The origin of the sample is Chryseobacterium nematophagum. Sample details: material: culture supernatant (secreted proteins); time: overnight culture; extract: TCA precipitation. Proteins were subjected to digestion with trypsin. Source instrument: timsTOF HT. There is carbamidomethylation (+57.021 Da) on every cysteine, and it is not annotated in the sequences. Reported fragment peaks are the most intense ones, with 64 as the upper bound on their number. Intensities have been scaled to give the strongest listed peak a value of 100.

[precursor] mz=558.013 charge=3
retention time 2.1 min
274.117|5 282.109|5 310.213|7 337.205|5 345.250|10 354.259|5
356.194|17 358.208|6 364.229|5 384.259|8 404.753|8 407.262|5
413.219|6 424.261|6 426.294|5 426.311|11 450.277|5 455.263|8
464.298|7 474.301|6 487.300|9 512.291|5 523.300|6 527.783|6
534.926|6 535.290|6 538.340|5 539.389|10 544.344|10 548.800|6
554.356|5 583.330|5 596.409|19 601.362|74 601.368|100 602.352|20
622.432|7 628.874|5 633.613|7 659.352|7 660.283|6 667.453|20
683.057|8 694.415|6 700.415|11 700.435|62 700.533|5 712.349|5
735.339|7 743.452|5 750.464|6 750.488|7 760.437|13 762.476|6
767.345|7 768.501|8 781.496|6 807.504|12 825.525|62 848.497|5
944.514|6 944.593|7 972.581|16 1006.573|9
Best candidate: KVVVIGATGFVGAQVVK
Conf.: high
Runners-up: none in contention
Formula: C78H134N20O20
Intensity explained: 51%
Cleavages seen: 10 of 16
Source protein: NAD-dependent epimerase/dehydratase family protein (D1632_15910, A0A3M7LAI4)
Residues: 3-19
Species: Chryseobacterium nematophagum
Measured neutral mass: 1671.017 Da
Order not shown by the fragments: K1-V4, A13-Q14, V15-K17
Ions assigned:
601.37 y6
700.44 y7
825.53 b9
667.45 b7
596.41 b6
356.19 VGAQ internal
972.58 b10
807.50 b9-18
426.31 b4
544.34 y5
539.39 b5
345.25 y3
404.75 b9-17^2
768.50 b8
310.21 b3-17
750.49 b8-18
944.59 a10
424.26 y8^2